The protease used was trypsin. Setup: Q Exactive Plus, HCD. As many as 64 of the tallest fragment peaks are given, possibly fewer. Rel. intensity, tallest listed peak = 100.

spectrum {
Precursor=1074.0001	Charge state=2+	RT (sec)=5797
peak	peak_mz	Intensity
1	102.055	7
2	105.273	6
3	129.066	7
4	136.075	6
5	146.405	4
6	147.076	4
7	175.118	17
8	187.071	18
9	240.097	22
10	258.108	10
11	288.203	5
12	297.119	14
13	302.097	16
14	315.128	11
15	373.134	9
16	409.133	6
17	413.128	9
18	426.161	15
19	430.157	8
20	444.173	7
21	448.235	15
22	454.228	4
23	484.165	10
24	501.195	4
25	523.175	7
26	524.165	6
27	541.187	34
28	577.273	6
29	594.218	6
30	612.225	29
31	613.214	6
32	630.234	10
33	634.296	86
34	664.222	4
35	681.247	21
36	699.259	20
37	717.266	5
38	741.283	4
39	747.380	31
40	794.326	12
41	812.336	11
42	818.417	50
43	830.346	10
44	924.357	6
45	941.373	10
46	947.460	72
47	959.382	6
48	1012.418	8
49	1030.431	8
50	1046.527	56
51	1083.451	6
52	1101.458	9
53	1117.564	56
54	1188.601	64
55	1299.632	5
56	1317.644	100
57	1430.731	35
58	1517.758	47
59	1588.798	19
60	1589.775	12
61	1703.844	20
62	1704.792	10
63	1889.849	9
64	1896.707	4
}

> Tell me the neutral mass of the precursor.
Using (m/z − 1.00728) × 2, the mass is 2145.986 Da.

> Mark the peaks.
y1+ at 175.12, y2+ at 288.20, y3+ at 448.24, y4+ at 577.27, y5+ at 634.30, y6+ at 747.38, y7+ at 818.42, y8+ at 947.46, y9+ at 1046.53, y10+ at 1117.56, y11+ at 1188.60, y12+ at 1317.64, y13+ at 1430.73, y14+ at 1517.76, y15+ at 1588.80, b2+ at 258.11, b3+ at 315.13, b4+ at 444.17, b6+ at 630.23, b7+ at 717.27, b8+ at 830.35, b10+ at 1030.43, b11+ at 1101.46, y12-H2O+ at 1299.63, b2-H2O+ at 240.10, b3-H2O+ at 297.12, b4-H2O+ at 426.16, b5-H2O+ at 541.19, b6-H2O+ at 612.23, b6-NH3+ at 613.21, b7-H2O+ at 699.26, b8-H2O+ at 812.34, b9-H2O+ at 941.37, b10-H2O+ at 1012.42, b11-H2O+ at 1083.45, a1+ at 102.06, internal GE at 187.07, internal GED at 302.10, internal GEDA at 373.13, internal QGED at 430.16

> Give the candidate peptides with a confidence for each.
EQGEDASIEAAVEAIGEC[+57.0215]LR
ID confidence: near certain
Could also be: -

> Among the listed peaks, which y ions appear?
y1, y2, y3, y4, y5, y6, y7, y8, y9, y10, y11, y12, y13, y14 and y15.

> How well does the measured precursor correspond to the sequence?
The error is +0.4 ppm relative to the theoretical m/z of 1073.9997.

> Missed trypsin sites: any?
Missed cleavages: none.

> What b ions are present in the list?
b2, b3, b4, b6, b7, b8, b10 and b11.